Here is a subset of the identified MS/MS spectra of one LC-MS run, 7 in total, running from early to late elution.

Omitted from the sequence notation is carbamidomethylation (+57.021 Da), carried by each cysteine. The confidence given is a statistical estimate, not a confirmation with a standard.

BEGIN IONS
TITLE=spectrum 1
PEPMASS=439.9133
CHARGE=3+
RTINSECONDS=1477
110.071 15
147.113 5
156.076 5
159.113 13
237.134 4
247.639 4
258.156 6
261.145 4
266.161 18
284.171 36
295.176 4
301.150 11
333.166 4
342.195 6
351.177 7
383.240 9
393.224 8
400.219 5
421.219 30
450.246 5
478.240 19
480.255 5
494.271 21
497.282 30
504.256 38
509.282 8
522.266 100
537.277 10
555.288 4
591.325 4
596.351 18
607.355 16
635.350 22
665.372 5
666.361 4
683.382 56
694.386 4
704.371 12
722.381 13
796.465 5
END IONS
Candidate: RTYTISVNVHK
Chance of being right: 0.99
Interpreted peaks:
| m/z | ion |
|---|---|
| 522.266 | b4 |
| 683.382 | y6 |
| 504.256 | b4-18 |
| 284.171 | y2 |
| 497.282 | y4 |
| 421.219 | b3 |
| 635.350 | b5 |
| 494.271 | a4 |
| 266.161 | y2-18 |
| 596.351 | y5 |
| 607.355 | a5 |
| 110.071 | H immonium |
| 722.381 | b6 |
| 704.371 | b6-18 |
| 301.150 | internal SVN |
| 383.240 | y3 |
| 393.224 | a3 |
| 351.177 | internal NVH |
| 258.156 | b2 |
| 342.195 | y6^2+ |
| 796.465 | y7 |
| 480.255 | y4-17 |
| 400.219 | internal SVNV |
| 450.246 | internal VNVH |
| 665.372 | y6-18 |
| 147.113 | y1 |
| 237.134 | internal VH |
| 694.386 | a6 |
| 666.361 | y6-17 |

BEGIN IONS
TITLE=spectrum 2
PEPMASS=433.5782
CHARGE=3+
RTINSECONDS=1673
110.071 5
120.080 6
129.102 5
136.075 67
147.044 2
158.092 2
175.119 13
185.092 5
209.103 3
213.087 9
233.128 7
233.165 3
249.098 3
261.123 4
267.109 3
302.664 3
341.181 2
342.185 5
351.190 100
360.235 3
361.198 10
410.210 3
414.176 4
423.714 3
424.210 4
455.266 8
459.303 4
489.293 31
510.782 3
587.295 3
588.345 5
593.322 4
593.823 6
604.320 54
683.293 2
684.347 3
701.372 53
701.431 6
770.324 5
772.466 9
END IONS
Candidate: IFEHALEVGRK
Chance of being right: 0.90
Interpreted peaks:
| m/z | ion |
|---|---|
| 772.466 | y7 |
| 455.266 | y8^2+ |
| 593.823 | y10^2+ M+1 |
| 120.080 | F immonium |
| 701.431 | y6 |
| 588.345 | y5 |
| 110.071 | H immonium |
| 129.102 | y1-18 |
| 459.303 | y4 |
| 593.322 | y10^2+ |
| 233.165 | a2 |
| 510.782 | y9-18^2+ |
| 360.235 | y3 |

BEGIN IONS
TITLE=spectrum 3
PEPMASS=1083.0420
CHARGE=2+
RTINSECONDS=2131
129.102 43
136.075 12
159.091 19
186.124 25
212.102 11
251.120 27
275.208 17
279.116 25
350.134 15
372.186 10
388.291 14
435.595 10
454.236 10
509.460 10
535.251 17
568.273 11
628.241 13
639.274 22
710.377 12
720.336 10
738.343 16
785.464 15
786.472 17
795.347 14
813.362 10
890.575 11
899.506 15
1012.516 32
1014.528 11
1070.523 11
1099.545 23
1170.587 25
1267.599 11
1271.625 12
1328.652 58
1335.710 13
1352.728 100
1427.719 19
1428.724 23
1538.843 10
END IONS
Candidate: MFYGEGKPQLDNPNWLKK
Chance of being right: 0.90
Interpreted peaks:
| m/z | ion |
|---|---|
| 1352.728 | y11 |
| 129.102 | y1-18 |
| 251.120 | a2 |
| 279.116 | b2 |
| 159.091 | W immonium |
| 275.208 | y2 |
| 785.464 | y6 |
| 350.134 | internal YGE |
| 899.506 | y7 |
| 388.291 | y3 |
| 795.347 | b7-18 |
| 1335.710 | y11-17 |
| 628.241 | b5 |
| 136.075 | Y immonium |
| 1014.528 | y8 |
| 568.273 | internal PQLDN |
| 372.186 | internal GEGK |
| 813.362 | b7 |

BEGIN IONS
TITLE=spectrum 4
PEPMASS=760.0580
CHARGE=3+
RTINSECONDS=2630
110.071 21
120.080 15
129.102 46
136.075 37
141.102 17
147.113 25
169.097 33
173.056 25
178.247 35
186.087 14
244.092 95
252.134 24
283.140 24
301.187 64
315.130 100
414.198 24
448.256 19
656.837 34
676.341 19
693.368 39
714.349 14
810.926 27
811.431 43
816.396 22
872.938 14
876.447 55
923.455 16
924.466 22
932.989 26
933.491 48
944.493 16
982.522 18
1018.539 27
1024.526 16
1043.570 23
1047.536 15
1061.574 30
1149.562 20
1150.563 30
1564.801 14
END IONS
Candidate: DGAAVIMSTHNIHLLEQFPGK
Chance of being right: 0.90
Interpreted peaks:
| m/z | ion |
|---|---|
| 315.130 | b4 |
| 244.092 | b3 |
| 301.187 | y3 |
| 876.447 | y15^2+ |
| 933.491 | y16^2+ M+1 |
| 129.102 | y1-18 |
| 811.431 | y14^2+ M+1 |
| 810.926 | y14^2+ |
| 932.989 | y16^2+ |
| 147.113 | y1 |
| 173.056 | b2 |
| 414.198 | b5 |
| 110.071 | H immonium |
| 448.256 | y4 |
| 982.522 | y17^2+ |
| 120.080 | F immonium |

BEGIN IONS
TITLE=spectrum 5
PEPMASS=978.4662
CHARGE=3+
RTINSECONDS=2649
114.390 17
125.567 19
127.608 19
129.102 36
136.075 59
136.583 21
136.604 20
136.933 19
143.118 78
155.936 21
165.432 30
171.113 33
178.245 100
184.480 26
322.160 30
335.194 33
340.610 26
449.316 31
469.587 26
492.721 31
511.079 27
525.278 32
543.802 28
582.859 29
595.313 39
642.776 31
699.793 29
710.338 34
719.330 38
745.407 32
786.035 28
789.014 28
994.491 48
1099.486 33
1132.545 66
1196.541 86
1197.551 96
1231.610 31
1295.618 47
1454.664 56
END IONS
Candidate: GIGQSFTEGREEYIAVSDNAVDM(+15.99)LSTK
Chance of being right: 0.90
Interpreted peaks:
| m/z | ion |
|---|---|
| 1197.551 | y11 M+1 |
| 1196.541 | y11 |
| 143.118 | a2 |
| 1132.545 | y11-64 |
| 136.075 | Y immonium |
| 1454.664 | b13 |
| 994.491 | y9 |
| 1295.618 | y12 |
| 595.313 | y5 |
| 719.330 | b13-17^2+ |
| 129.102 | y1-18 |
| 710.338 | y6 |
| 335.194 | y3 |
| 171.113 | b2 |
| 745.407 | y7-64 |

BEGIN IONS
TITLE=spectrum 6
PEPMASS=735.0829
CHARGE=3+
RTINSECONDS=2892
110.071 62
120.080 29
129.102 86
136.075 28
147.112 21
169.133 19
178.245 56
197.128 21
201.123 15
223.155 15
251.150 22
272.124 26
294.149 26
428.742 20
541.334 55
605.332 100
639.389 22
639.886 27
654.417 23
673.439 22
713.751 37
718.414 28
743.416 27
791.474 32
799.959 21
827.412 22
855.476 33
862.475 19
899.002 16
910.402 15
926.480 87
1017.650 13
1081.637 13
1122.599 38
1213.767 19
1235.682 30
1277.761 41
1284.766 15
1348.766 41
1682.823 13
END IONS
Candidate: KLAYM(+15.99)GFVPVLLHLPTIM(+15.99)K
Chance of being right: 0.99
Interpreted peaks:
| m/z | ion |
|---|---|
| 605.332 | y5 |
| 926.480 | b8 |
| 129.102 | y1-18 |
| 110.071 | H immonium |
| 541.334 | y5-64 |
| 1277.761 | y11 |
| 1348.766 | b12 |
| 1122.599 | b10 |
| 713.751 | precursor-64^3+ |
| 855.476 | y7 |
| 791.474 | y7-64 |
| 1235.682 | b11 |
| 120.080 | F immonium |
| 718.414 | y6 |
| 136.075 | Y immonium |
| 743.416 | b13^2+ |
| 639.886 | y11^2+ M+1 |
| 294.149 | y2 |
| 654.417 | y6-64 |
| 251.150 | internal LH |
| 827.412 | b7 |
| 639.389 | y11^2+ |
| 673.439 | internal PVLLHL |
| 197.128 | internal VP |
| 147.112 | y1 |
| 799.959 | b14^2+ |
| 1213.767 | y11-64 |
| 169.133 | internal VP-28 |
| 862.475 | b8-64 |
| 899.002 | b16^2+ |
| 223.155 | internal LH-28 |
| 1284.766 | b12-64 |
| 1081.637 | y9 |
| 1017.650 | y9-64 |

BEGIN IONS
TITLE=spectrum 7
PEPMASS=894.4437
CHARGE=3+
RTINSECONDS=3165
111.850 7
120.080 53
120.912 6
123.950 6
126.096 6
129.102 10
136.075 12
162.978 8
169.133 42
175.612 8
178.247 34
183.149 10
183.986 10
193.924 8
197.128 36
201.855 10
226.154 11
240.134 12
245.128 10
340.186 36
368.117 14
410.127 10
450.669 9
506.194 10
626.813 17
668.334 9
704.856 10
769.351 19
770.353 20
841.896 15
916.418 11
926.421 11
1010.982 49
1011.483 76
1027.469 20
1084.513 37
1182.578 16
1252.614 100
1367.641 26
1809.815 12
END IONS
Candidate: LGFPVFPLEWQDPKTEEVSSGYR
Chance of being right: 0.90
Interpreted peaks:
| m/z | ion |
|---|---|
| 1252.614 | y11 |
| 1011.483 | y17^2+ M+1 |
| 120.080 | F immonium |
| 1010.982 | y17^2+ |
| 169.133 | internal PV-28 |
| 1084.513 | y18^2+ |
| 340.186 | internal PLE |
| 197.128 | internal PV |
| 1367.641 | y12 |
| 1027.469 | y9 |
| 769.351 | internal PLEWQD |
| 626.813 | y11^2+ |
| 1182.578 | y20^2+ |
| 136.075 | Y immonium |
| 226.154 | internal PK |
| 926.421 | y8 |
| 245.128 | internal FP |
| 668.334 | y6 |

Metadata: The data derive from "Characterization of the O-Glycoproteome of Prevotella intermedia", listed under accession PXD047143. The origin of the sample is Prevotella intermedia ATCC 25611 = DSM 20706. The digesting enzyme was trypsin. Acquisition instrument: Orbitrap Fusion Lumos.